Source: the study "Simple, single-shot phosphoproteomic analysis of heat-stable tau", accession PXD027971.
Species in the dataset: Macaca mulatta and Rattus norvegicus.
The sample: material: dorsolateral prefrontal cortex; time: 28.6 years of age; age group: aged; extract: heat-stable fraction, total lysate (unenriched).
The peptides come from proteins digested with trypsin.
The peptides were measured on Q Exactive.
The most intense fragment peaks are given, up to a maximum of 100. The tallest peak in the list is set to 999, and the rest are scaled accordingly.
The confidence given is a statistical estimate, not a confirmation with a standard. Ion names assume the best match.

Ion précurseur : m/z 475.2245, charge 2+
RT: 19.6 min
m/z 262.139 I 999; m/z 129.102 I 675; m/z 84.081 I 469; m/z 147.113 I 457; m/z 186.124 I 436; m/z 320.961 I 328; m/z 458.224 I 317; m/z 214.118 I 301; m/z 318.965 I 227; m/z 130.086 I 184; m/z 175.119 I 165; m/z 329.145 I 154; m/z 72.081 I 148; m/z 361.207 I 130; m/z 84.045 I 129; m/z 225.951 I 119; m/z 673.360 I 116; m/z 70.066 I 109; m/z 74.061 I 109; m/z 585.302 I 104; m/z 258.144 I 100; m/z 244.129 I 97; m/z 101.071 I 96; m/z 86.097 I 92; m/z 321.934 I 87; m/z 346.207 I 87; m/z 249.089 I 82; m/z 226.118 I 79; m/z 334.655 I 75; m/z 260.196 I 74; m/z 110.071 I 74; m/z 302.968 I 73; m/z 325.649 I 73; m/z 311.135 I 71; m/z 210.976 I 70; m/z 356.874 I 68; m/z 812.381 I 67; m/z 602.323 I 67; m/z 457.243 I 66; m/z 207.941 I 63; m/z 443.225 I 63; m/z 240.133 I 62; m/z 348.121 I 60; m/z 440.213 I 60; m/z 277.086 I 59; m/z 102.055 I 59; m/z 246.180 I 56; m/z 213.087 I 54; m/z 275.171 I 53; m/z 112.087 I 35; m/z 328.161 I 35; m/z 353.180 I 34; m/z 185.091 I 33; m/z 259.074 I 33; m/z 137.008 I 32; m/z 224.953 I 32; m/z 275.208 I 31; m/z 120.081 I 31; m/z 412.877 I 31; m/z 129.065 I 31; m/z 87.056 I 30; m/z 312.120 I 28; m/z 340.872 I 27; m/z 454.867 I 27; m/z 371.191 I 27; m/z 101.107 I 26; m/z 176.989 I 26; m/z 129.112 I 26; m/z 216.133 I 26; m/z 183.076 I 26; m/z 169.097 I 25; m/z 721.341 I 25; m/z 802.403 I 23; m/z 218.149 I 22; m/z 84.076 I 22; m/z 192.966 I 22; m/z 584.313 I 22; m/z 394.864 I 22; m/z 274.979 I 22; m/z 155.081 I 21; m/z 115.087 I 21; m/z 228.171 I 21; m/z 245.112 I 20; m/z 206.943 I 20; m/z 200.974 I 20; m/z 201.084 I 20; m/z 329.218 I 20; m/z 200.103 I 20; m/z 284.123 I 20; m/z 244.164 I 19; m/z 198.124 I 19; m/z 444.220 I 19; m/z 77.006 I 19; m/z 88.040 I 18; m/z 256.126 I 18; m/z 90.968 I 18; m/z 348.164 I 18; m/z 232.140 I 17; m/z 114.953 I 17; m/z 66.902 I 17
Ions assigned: 147.113: y1 +K; 275.171: y2 +Q; 346.207: y3 +A; 602.323: y5 +QQ; 673.360: y6 +A; 802.403: y7 +E; 277.086: b2 +M[+15.9949]E; 348.121: b3 +A; 129.102: y1-H2O; 130.086: y1-NH3; 258.144: y2-NH3; 457.243: y4-NH3; 585.302: y5-NH3; 213.087: b2-CH4SO; 259.074: b2-H2O; 284.123: b3-CH4SO; 249.089: a2; 443.225: p-CH4SO^2+; 84.045: imm. E-H2O; 84.081: imm. K-NH3; 101.071: imm. Q; 101.107: imm. K; 102.055: imm. E
Rank 1: M[+15.9949]EAQQAQK (confidence 0.99)
PTMs: oxidation on M1
Molecular formula: C37H64N12O15S
Monoisotopic mass: 948.4335 Da
Bonds covered: 6 of 7
Neutral mass: 948.434 Da
Stretches of unproven order: none